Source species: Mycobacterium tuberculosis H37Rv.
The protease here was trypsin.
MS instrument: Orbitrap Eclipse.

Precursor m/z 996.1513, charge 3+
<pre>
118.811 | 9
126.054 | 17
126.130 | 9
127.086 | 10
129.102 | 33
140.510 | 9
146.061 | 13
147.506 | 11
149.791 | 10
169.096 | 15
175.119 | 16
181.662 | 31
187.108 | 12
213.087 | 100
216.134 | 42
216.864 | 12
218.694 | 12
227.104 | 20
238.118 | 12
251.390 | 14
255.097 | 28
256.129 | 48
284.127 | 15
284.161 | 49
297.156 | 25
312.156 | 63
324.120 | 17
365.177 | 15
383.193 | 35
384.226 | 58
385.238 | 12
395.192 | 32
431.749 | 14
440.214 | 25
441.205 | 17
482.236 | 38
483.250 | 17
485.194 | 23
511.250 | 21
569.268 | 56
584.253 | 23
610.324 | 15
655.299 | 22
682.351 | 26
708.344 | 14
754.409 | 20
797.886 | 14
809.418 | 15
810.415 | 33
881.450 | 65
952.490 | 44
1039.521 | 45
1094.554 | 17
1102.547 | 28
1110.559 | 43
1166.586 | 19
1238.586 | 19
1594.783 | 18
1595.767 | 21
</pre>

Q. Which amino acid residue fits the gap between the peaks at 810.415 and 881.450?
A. The gap is 71.035, which matches alanine (A), residue mass 71.037.

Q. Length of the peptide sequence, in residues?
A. The peptide has 31 residues.

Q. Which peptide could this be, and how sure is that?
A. [Acetyl]-TEPDVAGAPASKPEPASTGAASAAQLSGYSR (0.99)

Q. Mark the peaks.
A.
y8	881.450
internal-PDV	312.156
internal-PASK	384.226
y5	569.268
internal-PAS	256.129
y10	1039.521
y9	952.490
y11	1110.559
y4	482.236
internal-PDVA	383.193
y7	810.415
internal-PEPA	395.192
y23(2+)	1102.547
b2-H2O	255.097
y6	682.351
internal-AGAP	297.156
internal-PDVAG	440.214
b4	485.194
b5	584.253
b6	655.299
y10-H2O(2+)	511.250
b12	1166.586
y17	1594.783
y1	175.119
internal-PASKPE	610.324
y17(2+)	797.886
internal-PAS-H2O	238.118

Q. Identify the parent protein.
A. Uridylate kinase (pyrH, P9WHK5), residues 2 to 32.

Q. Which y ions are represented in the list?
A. y1, y4, y5, y6, y7, y8, y9, y10, y11, y17 and y23.

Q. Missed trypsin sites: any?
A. Count: 0.

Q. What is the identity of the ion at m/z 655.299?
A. That's b6 at m/z 655.299, in other words the first 6 residues (TEPDVA), charge 1+.